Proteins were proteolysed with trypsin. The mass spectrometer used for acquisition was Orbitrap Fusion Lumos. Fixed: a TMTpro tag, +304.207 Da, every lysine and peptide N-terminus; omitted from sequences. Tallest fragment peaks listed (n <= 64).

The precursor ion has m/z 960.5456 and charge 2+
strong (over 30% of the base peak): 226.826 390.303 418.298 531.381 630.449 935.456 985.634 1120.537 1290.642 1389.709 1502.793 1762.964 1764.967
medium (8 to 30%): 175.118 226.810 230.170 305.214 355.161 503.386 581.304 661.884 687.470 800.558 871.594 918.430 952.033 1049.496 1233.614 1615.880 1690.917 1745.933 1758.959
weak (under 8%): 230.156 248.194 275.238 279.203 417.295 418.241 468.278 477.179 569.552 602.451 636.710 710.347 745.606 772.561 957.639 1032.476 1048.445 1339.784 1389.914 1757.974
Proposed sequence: LIVGLANPGAEYAATR
Estimated probability: 0.99
Elemental formula: C80[13C]7H143N21[15N]2O25
Monoisotopic mass: 1919.0801 Da
Error: -1.8 ppm
Matched intensity: 67%
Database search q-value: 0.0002
Order not fixed by the main ion series: P8-A10, A13-T15
Explained peaks:
  175.118 y1
  305.214 intact tag
  355.161 internal PGAE
  390.303 a1
  418.241 y4
  418.298 b1
  503.386 a2
  531.381 b2
  581.304 y5
  602.451 a3
  630.449 b3
  687.470 b4
  710.347 y6
  772.561 a5
  800.558 b5
  871.594 b6
  918.430 y9-NH3
  935.456 y9
  952.033 p-NH3++
  957.639 a7
  985.634 b7
  1032.476 y10-NH3
  1049.496 y10
  1120.537 y11
  1233.614 y12
  1290.642 y13
  1339.784 b11
  1389.709 y14
  1502.793 y15